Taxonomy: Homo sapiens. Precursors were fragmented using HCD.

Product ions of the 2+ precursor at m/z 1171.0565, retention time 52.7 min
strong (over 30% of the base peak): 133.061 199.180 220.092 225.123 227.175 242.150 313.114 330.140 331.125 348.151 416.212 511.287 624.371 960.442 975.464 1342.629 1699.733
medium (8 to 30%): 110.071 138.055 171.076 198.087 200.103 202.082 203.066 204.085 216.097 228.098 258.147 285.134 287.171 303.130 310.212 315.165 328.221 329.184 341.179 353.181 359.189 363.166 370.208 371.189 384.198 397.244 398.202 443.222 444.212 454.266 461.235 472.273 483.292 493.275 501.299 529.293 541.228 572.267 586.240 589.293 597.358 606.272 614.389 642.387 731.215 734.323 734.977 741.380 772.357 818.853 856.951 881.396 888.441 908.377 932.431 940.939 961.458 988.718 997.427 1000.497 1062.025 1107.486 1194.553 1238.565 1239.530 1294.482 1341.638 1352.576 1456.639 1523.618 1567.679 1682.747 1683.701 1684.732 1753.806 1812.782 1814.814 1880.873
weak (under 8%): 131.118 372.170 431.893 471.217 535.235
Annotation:
y1 +N 133.061
y2 +S 220.092
y3 +Q 348.151
y4 +L 461.235
y5 +Q 589.293
y8 +HYA 960.442
y10 +SF 1194.553
y11 +F 1341.638
y12 +D 1456.639
y14 +NE 1699.733
b2 +LL 227.175
b3 +T 328.221
b5 +SG 472.273
b6 +G 529.293
b7 +L 642.387
b10 +NED 1000.497
b17 1880.873
b17 2+ 940.939
y2-H2O 202.082
y2-NH3 203.066
y3-H2O 330.140
y3-NH3 331.125
y4-H2O 443.222
y4-NH3 444.212
y5-NH3 572.267
y13-H2O 1567.679
b3-H2O 310.212
b4-H2O 397.244
b5-H2O 454.266
b6-H2O 511.287
b7-H2O 624.371
b17-NH3 2+ 932.431
a2 199.180
a6 501.299
a7 614.389
int QS-H2O 198.087
int AQ 200.103
int QS 216.097
int QL 242.150
int FH 285.134
int TSGG 303.130
int SGGL 315.165
int LQS 329.184
int YAQ 363.166
int QLQ 370.208
immonium H 110.071
Proposed peptide: LLTSGGLNEDFSFHYAQLQSN (firm, 99%)
PTMs: none
Molecular formula: C104H153N27O35
Calculated monoisotopic mass: 2340.1022 Da
Error: -1.6 ppm
Bond coverage: 14 of 20
Neutral mass: 2340.098 Da
Order not fixed by the main ion series: S4-G5, N8-E9, S12-F13, H14-A16